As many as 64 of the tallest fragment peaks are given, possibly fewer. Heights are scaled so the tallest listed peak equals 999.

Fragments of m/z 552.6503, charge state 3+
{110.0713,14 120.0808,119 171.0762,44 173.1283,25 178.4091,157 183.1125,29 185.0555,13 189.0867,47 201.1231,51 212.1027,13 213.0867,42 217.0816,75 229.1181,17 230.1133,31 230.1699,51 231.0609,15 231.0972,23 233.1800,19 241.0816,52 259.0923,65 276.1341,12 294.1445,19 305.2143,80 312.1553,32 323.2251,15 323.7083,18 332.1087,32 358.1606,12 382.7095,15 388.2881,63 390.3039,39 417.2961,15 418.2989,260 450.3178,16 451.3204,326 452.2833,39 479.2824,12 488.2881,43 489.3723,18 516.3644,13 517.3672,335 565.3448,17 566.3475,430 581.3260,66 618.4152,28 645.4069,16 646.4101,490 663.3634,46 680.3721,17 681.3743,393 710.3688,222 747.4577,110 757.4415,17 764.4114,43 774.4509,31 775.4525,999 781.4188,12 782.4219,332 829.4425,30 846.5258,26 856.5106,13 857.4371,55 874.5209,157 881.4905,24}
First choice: (+304.21)-LVEEVTDDK(+304.21) (very strong, 99%)
Modified residues: a TMTpro tag on the N-terminus and a TMTpro tag on K9
Elemental formula: C60[13C]14H124N12[15N]4O25
Calculated monoisotopic mass: 1654.9275 Da
Mass error: +1.0 ppm
Intensity explained: 78%
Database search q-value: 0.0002
Source protein: Guanosine-3',5'-bis(diphosphate) 3'-pyrophosphohydrolase MESH1 (HDDC3, Q8N4P3)
Protein positions: 85-93
Stretches of unproven order: none
Fragment ions:
451.3204 y1
566.3475 y2
681.3743 y3
782.4219 y4
881.4905 y5
418.2989 b1
517.3672 b2
646.4101 b3
775.4525 b4
874.5209 b5
663.3634 y3-H2O
764.4114 y4-H2O
382.7095 y4-H2O^2
757.4415 b4-H2O
856.5106 b5-H2O
390.3039 a1
489.3723 a2
618.4152 a3
747.4577 a4
846.5258 a5
173.1283 internal-VT-CO
183.1125 internal-VT-H2O
189.0867 internal-TD-CO
201.1231 internal-VT
217.0816 internal-TD
229.1181 internal-VE
231.0609 internal-DD
231.0972 internal-EE-CO
241.0816 internal-EE-H2O
259.0923 internal-EE
332.1087 internal-TDD
358.1606 internal-VEE
305.2143 intact tag

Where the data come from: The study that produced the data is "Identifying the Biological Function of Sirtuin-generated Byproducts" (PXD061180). The origin of the sample is Homo sapiens. Conditions of this sample: strain: HCT116; material: cell lysate; extract: soluble fraction after 48-58 °C heat gradient; multiplexed treatments: water control, O-acetyl-ADP-ribose, ADP-ribose, nicotinamide, NAD, AMP (1 mM each). Digestion enzyme: trypsin. For these measurements the instrument was Orbitrap Fusion Lumos and fragmentation was done by HCD.